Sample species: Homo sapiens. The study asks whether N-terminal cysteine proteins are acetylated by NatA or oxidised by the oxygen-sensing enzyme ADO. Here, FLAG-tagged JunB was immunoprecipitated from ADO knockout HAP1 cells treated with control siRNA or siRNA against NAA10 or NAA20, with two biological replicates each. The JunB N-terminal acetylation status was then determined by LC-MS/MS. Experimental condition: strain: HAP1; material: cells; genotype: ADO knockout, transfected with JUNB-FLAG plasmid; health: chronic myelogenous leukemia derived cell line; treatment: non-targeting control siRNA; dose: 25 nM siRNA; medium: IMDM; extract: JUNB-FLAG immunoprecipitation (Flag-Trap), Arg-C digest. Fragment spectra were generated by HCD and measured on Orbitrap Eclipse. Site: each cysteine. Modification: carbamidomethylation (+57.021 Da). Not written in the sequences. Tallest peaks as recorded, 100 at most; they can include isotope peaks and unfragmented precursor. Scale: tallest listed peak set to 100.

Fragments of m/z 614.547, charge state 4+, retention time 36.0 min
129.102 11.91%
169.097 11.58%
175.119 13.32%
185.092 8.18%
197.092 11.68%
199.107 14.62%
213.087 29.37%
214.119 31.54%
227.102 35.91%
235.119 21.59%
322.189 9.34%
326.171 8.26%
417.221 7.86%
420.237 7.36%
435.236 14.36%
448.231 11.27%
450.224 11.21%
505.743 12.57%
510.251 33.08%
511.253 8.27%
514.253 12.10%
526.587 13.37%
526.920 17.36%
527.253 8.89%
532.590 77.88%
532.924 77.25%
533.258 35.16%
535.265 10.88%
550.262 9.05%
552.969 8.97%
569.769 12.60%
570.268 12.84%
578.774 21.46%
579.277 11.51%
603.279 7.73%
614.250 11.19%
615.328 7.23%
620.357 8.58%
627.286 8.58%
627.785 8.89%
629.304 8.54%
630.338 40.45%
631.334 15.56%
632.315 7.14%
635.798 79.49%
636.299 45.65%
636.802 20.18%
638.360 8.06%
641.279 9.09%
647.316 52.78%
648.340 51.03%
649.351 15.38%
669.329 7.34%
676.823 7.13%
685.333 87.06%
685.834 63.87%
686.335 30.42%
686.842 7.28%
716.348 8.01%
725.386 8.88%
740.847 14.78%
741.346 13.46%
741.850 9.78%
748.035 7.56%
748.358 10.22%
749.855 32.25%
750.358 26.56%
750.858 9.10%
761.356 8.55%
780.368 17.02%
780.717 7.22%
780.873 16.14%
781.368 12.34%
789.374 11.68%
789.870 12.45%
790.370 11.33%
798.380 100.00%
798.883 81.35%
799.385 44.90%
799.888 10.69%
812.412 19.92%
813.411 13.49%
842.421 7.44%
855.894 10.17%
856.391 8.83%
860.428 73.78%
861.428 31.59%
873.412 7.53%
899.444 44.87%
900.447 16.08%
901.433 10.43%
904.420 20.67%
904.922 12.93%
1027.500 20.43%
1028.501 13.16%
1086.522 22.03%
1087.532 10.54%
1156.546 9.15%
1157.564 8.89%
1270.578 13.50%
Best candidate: VNPHSLPDPEVNEQSSSKGMFR (confidence 0.99)
Mods: none
Chemical formula: C104H163N31O36S
Theoretical neutral mass: 2454.1598 Da
Backbone bonds with an ion: 17 of 21
Observed mass: 2454.159 Da
Order not fixed by the main ion series: V1-N2, P3-H4, S17-K18, G19-M20
Fragment matches: 175.119 y1, 185.092 int PD-28, 197.092 b2-17, 199.107 int PE-28, 213.087 int PD, 214.119 b2, 227.102 int PE, 235.119 int PH, 322.189 y2, 326.171 int LPD, 420.237 a4, 435.236 int PHSL, 448.231 b4, 450.224 y8(2+), 505.743 y9-17(2+), 510.251 y4, 511.253 y4 isotope, 514.253 y9(2+), 532.590 y14(3+), 532.924 y14(3+) isotope, 533.258 y14(3+) 2nd isotope, 535.265 b5, 569.769 y10-18(2+), 570.268 y10-17(2+), 578.774 y10(2+), 579.277 y10(2+) isotope, 603.279 y16(3+), 620.357 a6, 627.286 y11-17(2+), 627.785 y11-17(2+) isotope, 630.338 b6-18, 635.798 y11(2+), 636.299 y11(2+) isotope, 636.802 y11(2+) 2nd isotope, 647.316 int PHSLPD, 648.340 b6, 676.823 y12-17(2+), 685.333 y12(2+), 685.834 y12(2+) isotope, 686.335 y12(2+) 2nd isotope, 686.842 y12(2+) 3rd isotope, 725.386 y6, 740.847 y13-18(2+), 741.346 y13-18(2+) isotope, 741.850 y13-18(2+) 2nd isotope, 748.035 y20(3+), 749.855 y13(2+), 750.358 y13(2+) isotope, 750.858 y13(2+) 2nd isotope, 789.374 y14-18(2+), 789.870 y14-17(2+), 790.370 y14-17(2+) isotope, 798.380 y14(2+), 798.883 y14(2+) isotope, 799.385 y14(2+) 2nd isotope, 799.888 y14(2+) 3rd isotope, 812.412 y7, 813.411 y7 isotope, 842.421 b8-18, 855.894 y15(2+), 856.391 y15(2+) isotope, 860.428 b8, 861.428 b8 isotope, 899.444 y8, 900.447 y8 isotope, 904.420 y16(2+), 904.922 y16(2+) isotope, 1027.500 y9, 1028.501 y9 isotope, 1086.522 b10, 1087.532 b10 isotope, 1156.546 y10, 1270.578 y11